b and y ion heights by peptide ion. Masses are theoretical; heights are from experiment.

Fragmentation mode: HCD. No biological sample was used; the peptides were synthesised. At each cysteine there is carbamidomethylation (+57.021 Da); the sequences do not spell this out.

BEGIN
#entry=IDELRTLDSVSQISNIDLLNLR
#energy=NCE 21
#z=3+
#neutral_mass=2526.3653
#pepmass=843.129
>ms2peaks
175.119 = 68 = y1 / 229.118 = 22 = b2 / 288.203 = 91 = y2 / 358.161 = 9 = b3 / 402.246 = 280 = y3 / 428.766 = 11 = y7²⁺ / 485.788 = 9 = y8²⁺ / 515.330 = 219 = y4 / 522.272 = 48 = b9²⁺ / 529.304 = 45 = y9²⁺
571.806 = 110 = b10²⁺ / 585.846 = 81 = y10²⁺ / 615.322 = 107 = b11²⁺ / 627.346 = 25 = b5 / 628.414 = 134 = y5 / 649.875 = 64 = y11²⁺ / 679.352 = 532 = b12²⁺ / 693.391 = 122 = y12²⁺ / 728.394 = 14 = b6 / 735.894 = 513 = b13²⁺
743.441 = 759 = y6 / 779.410 = 251 = b14²⁺ / 786.441 = 10 = y14²⁺ / 836.431 = 192 = b15²⁺ / 841.478 = 51 = b7 / 843.955 = 84 = y15²⁺ / 856.525 = 247 = y7 / 892.973 = 541 = b16²⁺ / 950.487 = 134 = b17²⁺ / 956.505 = 76 = b8
970.568 = 354 = y8 / 1007.029 = 120 = b18²⁺ / 1043.537 = 82 = b9 / 1057.600 = 999 = y9 / 1063.571 = 81 = b19²⁺ / 1120.592 = 50 = b20²⁺ / 1142.605 = 274 = b10 / 1170.684 = 215 = y10 / 1177.134 = 49 = b21²⁺ / 1229.637 = 91 = b11
1298.743 = 40 = y11 / 1357.696 = 204 = b12 / 1385.775 = 71 = y12 / 1470.780 = 69 = b13 / 1557.812 = 29 = b14
END

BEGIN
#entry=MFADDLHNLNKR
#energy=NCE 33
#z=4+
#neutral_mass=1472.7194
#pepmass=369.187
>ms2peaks
175.119 = 735 = y1 / 261.152 = 64 = y6³⁺ / 303.214 = 202 = y2 / 322.696 = 47 = y5²⁺ / 391.225 = 871 = y6²⁺ / 417.257 = 203 = y3 / 447.767 = 300 = y7²⁺ / 505.281 = 124 = y8²⁺ / 530.341 = 318 = y4 / 562.794 = 298 = y9²⁺
598.313 = 166 = y10²⁺ / 644.384 = 999 = y5 / 781.443 = 369 = y6
END

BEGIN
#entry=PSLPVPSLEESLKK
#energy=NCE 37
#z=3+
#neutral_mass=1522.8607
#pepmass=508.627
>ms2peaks
147.113 = 772 = y1 / 185.092 = 999 = b2 / 275.208 = 505 = y2 / 298.176 = 928 = b3 / 395.229 = 721 = b4 / 475.324 = 236 = y4 / 494.297 = 963 = b5 / 515.793 = 776 = y9²⁺ / 604.366 = 359 = y5 / 678.382 = 144 = b7
733.409 = 573 = y6 / 846.493 = 350 = y7 / 933.525 = 536 = y8 / 1030.578 = 703 = y9
END

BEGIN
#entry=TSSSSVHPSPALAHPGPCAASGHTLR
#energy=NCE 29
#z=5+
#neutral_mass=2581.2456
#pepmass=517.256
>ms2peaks
175.119 = 53 = y1 / 189.087 = 349 = b2 / 263.658 = 81 = y4²⁺ / 288.203 = 23 = y2 / 292.169 = 51 = y5²⁺ / 335.685 = 97 = y6²⁺ / 357.178 = 23 = y10³⁺ / 371.204 = 52 = y7²⁺ / 389.251 = 106 = y3 / 392.185 = 9 = b8²⁺
406.722 = 17 = y8²⁺ / 408.536 = 362 = y12³⁺ / 454.223 = 73 = y13³⁺ / 477.902 = 14 = y14³⁺ / 486.244 = 41 = b15³⁺ / 486.738 = 29 = y9²⁺ / 505.251 = 127 = b16³⁺ / 515.597 = 33 = y15³⁺ / 535.264 = 139 = y10²⁺ / 549.251 = 17 = b6
563.775 = 86 = y11²⁺ / 571.627 = 279 = y17³⁺ / 576.288 = 15 = b12²⁺ / 583.331 = 102 = y5 / 600.637 = 59 = y18³⁺ / 611.807 = 20 = b13²⁺ / 612.301 = 999 = y12²⁺ / 632.988 = 270 = y19³⁺ / 670.363 = 194 = y6 / 678.674 = 85 = y20³⁺
680.336 = 28 = b14²⁺ / 680.831 = 39 = y13²⁺ / 686.310 = 25 = b7 / 686.322 = 25 = b22³⁺ / 716.349 = 22 = y14²⁺ / 741.400 = 82 = y7 / 769.719 = 50 = y23³⁺ / 772.891 = 24 = y15²⁺ / 808.410 = 25 = y16²⁺ / 812.437 = 42 = y8
856.936 = 103 = y17²⁺ / 900.452 = 33 = y18²⁺ / 948.979 = 27 = y19²⁺ / 1222.606 = 14 = b13 / 1223.595 = 32 = y12
END

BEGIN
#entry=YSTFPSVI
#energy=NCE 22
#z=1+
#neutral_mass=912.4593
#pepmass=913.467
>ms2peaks
231.170 = 19 = y2 / 318.202 = 9 = y3 / 352.150 = 25 = b3 / 415.255 = 999 = y4 / 499.219 = 53 = b4 / 562.324 = 106 = y5 / 596.271 = 26 = b5 / 663.371 = 47 = y6 / 683.304 = 30 = b6 / 750.403 = 9 = y7
782.372 = 194 = b7
END

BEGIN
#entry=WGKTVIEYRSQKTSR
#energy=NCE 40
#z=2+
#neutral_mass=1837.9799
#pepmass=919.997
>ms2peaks
175.119 = 999 = y1 / 244.108 = 241 = b2 / 262.151 = 291 = y2 / 363.199 = 227 = y3 / 372.203 = 365 = b3 / 473.251 = 733 = b4 / 491.294 = 140 = y4 / 513.278 = 538 = y8²⁺ / 572.319 = 263 = b5 / 577.799 = 86 = y9²⁺
619.352 = 177 = y5 / 634.341 = 102 = y10²⁺ / 685.403 = 102 = b6 / 706.384 = 533 = y6 / 734.399 = 104 = y12²⁺ / 789.425 = 121 = b13²⁺ / 798.447 = 163 = y13²⁺ / 814.446 = 115 = b7 / 826.958 = 186 = y14²⁺ / 1025.549 = 137 = y8
END

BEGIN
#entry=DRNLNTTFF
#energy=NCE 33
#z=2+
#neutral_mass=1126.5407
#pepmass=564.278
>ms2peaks
166.086 = 999 = y1 / 272.135 = 25 = b2 / 307.156 = 52 = b5²⁺ / 313.155 = 432 = y2 / 357.680 = 53 = b6²⁺ / 386.178 = 49 = b3 / 408.204 = 9 = b7²⁺ / 414.202 = 7 = y3 / 499.262 = 88 = b4 / 515.250 = 4 = y4
613.305 = 168 = b5 / 714.353 = 96 = b6 / 815.401 = 328 = b7 / 962.469 = 148 = b8
END

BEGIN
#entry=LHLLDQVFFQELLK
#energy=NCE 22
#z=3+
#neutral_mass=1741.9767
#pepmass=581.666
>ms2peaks
147.113 = 92 = y1 / 251.150 = 21 = b2 / 260.197 = 62 = y2 / 315.695 = 7 = y5²⁺ / 360.706 = 222 = b6²⁺ / 364.234 = 25 = b3 / 373.281 = 19 = y3 / 389.229 = 108 = y6²⁺ / 410.240 = 261 = b7²⁺ / 462.763 = 530 = y7²⁺
477.318 = 28 = b4 / 483.774 = 99 = b8²⁺ / 502.324 = 59 = y4 / 512.297 = 60 = y8²⁺ / 557.308 = 28 = b9²⁺ / 592.345 = 61 = b5 / 621.338 = 9 = b10²⁺ / 630.382 = 250 = y5 / 685.859 = 71 = b11²⁺ / 720.404 = 829 = b6
742.401 = 49 = b12²⁺ / 746.924 = 24 = y12²⁺ / 777.451 = 782 = y6 / 798.943 = 12 = b13²⁺ / 819.472 = 681 = b7 / 924.519 = 999 = y7 / 966.541 = 106 = b8 / 1023.587 = 56 = y8
END

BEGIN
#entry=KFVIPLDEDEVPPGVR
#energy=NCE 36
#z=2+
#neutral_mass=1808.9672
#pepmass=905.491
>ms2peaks
175.119 = 59 = y1 / 276.171 = 65 = b2 / 331.209 = 7 = y3 / 375.239 = 173 = b3 / 428.262 = 31 = y4 / 488.323 = 192 = b4 / 525.314 = 344 = y5 / 585.376 = 7 = b5 / 624.383 = 121 = y6 / 661.833 = 7 = y12²⁺
753.425 = 197 = y7 / 868.452 = 67 = y8 / 997.495 = 205 = y9 / 1112.522 = 103 = y10 / 1225.606 = 76 = y11 / 1322.659 = 999 = y12 / 1435.743 = 90 = y13 / 1534.811 = 38 = y14
END

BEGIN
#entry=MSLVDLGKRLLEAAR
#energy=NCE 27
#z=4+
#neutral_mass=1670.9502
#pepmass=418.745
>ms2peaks
175.119 = 21 = y1 / 219.080 = 46 = b2 / 317.193 = 37 = y3 / 332.164 = 10 = b3 / 338.545 = 11 = y9³⁺ / 376.240 = 141 = y10³⁺ / 414.582 = 48 = y11³⁺ / 414.756 = 21 = y7²⁺ / 446.236 = 23 = y4 / 447.605 = 277 = y12³⁺
478.804 = 35 = y8²⁺ / 485.300 = 230 = y13³⁺ / 507.314 = 278 = y9²⁺ / 514.310 = 586 = y14³⁺ / 546.259 = 6 = b5 / 559.320 = 10 = y5 / 563.856 = 298 = y10²⁺ / 613.868 = 8 = b11²⁺ / 621.370 = 837 = y11²⁺ / 670.904 = 999 = y12²⁺
672.404 = 44 = y6 / 727.446 = 23 = y13²⁺
END

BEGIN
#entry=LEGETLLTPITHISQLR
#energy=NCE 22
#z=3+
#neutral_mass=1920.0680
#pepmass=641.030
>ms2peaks
175.119 = 18 = y1 / 300.155 = 85 = b3 / 377.222 = 24 = y6²⁺ / 429.198 = 155 = b4 / 503.294 = 27 = y4 / 530.246 = 73 = b5 / 532.814 = 206 = y9²⁺ / 583.338 = 302 = y10²⁺ / 616.378 = 27 = y5 / 639.880 = 511 = y11²⁺
643.330 = 126 = b6 / 653.356 = 46 = b12²⁺ / 696.422 = 240 = y12²⁺ / 746.946 = 466 = y13²⁺ / 753.414 = 27 = b14²⁺ / 756.414 = 66 = b7 / 811.467 = 83 = y14²⁺ / 839.978 = 999 = y15²⁺ / 904.499 = 193 = y16²⁺ / 1064.621 = 60 = y9
END

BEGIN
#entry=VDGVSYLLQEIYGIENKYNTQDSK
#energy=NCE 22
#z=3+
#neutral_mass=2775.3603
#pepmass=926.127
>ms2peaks
147.113 = 24 = y1 / 215.103 = 196 = b2 / 234.145 = 85 = y2 / 272.124 = 454 = b3 / 371.193 = 422 = b4 / 458.225 = 81 = b5 / 613.786 = 51 = y10²⁺ / 621.288 = 80 = b6 / 670.328 = 45 = y11²⁺ / 698.839 = 89 = y12²⁺
734.372 = 126 = b7 / 780.370 = 125 = y13²⁺ / 836.912 = 66 = y14²⁺ / 847.456 = 116 = b8 / 901.434 = 150 = y15²⁺ / 965.463 = 999 = y16²⁺ / 975.515 = 47 = b9 / 1022.005 = 365 = y17²⁺ / 1078.547 = 225 = y18²⁺ / 1203.595 = 592 = y20²⁺
1217.641 = 76 = b11 / 1281.640 = 117 = y22²⁺ / 1339.649 = 242 = y11
END

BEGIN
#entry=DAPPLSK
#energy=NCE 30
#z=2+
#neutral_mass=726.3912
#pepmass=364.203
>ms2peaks
147.113 = 245 = y1 / 187.071 = 230 = b2 / 222.644 = 79 = y4²⁺ / 234.145 = 315 = y2 / 271.171 = 711 = y5²⁺ / 347.229 = 104 = y3 / 444.282 = 810 = y4 / 541.334 = 999 = y5
END

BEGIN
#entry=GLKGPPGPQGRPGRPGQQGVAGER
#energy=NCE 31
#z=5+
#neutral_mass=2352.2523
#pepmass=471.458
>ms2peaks
171.113 = 39 = b2 / 175.119 = 141 = y1 / 181.095 = 17 = y3²⁺ / 227.145 = 48 = b5²⁺ / 275.671 = 52 = b6²⁺ / 299.208 = 21 = b3 / 304.182 = 26 = b7²⁺ / 356.229 = 341 = b4 / 361.183 = 90 = y3 / 432.220 = 260 = y4
451.228 = 21 = y9²⁺ / 453.282 = 259 = b5 / 507.938 = 97 = y15³⁺ / 546.638 = 31 = b17³⁺ / 550.624 = 290 = y16³⁺ / 582.975 = 999 = y17³⁺ / 588.310 = 41 = y6 / 589.324 = 40 = b18³⁺ / 601.982 = 957 = y18³⁺ / 607.356 = 99 = b7
608.331 = 104 = b19³⁺ / 634.333 = 923 = y19³⁺ / 654.842 = 73 = y13²⁺ / 666.684 = 32 = y20³⁺ / 685.691 = 135 = y21³⁺
END